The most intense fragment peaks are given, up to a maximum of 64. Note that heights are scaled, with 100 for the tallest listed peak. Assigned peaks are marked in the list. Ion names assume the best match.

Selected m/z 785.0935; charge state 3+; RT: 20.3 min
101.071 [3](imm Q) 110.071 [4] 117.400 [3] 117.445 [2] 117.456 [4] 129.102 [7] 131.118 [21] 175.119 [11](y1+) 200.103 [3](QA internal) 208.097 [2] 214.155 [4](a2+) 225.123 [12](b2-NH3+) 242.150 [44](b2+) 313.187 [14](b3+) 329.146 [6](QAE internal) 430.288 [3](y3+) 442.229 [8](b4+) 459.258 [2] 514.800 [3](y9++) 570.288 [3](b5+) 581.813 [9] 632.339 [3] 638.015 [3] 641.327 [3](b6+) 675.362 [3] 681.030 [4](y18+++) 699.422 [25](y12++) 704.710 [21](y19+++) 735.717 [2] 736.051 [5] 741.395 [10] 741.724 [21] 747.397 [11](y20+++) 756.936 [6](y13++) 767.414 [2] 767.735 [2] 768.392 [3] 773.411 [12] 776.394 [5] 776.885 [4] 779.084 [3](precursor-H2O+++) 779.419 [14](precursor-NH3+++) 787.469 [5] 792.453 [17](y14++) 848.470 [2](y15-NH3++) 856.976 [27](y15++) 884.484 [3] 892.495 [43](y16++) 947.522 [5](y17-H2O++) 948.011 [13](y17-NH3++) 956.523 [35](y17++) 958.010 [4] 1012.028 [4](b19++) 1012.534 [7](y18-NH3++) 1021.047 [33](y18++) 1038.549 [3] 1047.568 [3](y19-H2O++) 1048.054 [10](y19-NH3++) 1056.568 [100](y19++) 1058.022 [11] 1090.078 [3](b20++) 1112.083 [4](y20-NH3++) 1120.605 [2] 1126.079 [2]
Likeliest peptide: LQAEQAEADKQIAQAKAEVRR (99%)
Modified residues: none
Theoretical neutral mass: 2352.2510 Da
Error: +3.3 ppm
Explained intensity: 76%
Cleavages seen: 13 of 20
From protein: Flotillin-like protein FloA (floA, B2UQ16)
Protein positions: 256-276
Organism: Akkermansia muciniphila
Observed mass: 2352.259 Da

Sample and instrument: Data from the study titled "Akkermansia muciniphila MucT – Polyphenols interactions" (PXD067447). Sample origin: Akkermansia muciniphila ATCC BAA-835. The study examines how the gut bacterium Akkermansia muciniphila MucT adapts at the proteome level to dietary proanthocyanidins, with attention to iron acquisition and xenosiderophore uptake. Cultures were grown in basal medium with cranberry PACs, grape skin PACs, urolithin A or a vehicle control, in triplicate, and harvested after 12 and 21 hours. The sample: strain: MucT (ATCC BAA-835); material: cells; medium: basal medium; treatment: vehicle control; time: 21 h. Proteolysis was carried out with trypsin. MS2 spectra: HCD, acquired on Orbitrap Exploris 480.